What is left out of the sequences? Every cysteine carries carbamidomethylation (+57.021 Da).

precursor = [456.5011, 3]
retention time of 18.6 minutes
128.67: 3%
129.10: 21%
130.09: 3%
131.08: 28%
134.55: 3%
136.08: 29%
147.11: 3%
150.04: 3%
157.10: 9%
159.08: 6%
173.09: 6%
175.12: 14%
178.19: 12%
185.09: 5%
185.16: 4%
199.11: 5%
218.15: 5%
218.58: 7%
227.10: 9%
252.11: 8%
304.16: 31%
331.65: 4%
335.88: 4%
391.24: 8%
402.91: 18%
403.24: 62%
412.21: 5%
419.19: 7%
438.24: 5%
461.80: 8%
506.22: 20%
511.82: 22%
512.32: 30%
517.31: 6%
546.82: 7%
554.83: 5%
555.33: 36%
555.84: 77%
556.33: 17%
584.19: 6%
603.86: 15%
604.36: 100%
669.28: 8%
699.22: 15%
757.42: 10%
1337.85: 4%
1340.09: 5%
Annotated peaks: 136.08: imm Y | 175.12: y1+ | 252.11: b2+ | 304.16: y2+ | 419.19: y3+ | 506.22: y4+ | 584.19: b5+ | 669.28: y5+ | 699.22: b6+
Top candidate: HNDCGDYSDER
Probability: 99%
Next best: nothing close
Matched intensity: 19%
Backbone bonds with an ion: 7 of 10
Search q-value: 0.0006
Protein: Low-density lipoprotein receptor-related protein 2 (LRP2, P98164)
Location: 3015-3025
Protein's organism: Homo sapiens
Observed mass: 1366.481 Da

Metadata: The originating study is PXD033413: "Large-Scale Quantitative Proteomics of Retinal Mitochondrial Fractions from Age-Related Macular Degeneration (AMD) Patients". Taxonomy: Homo sapiens. Sample details: material: retinal pigment epithelium, organelle-enriched fraction; clinical group: early AMD (Minnesota Grading System stage 2). enzyme=trypsin. Analysis was carried out on Orbitrap Fusion Lumos.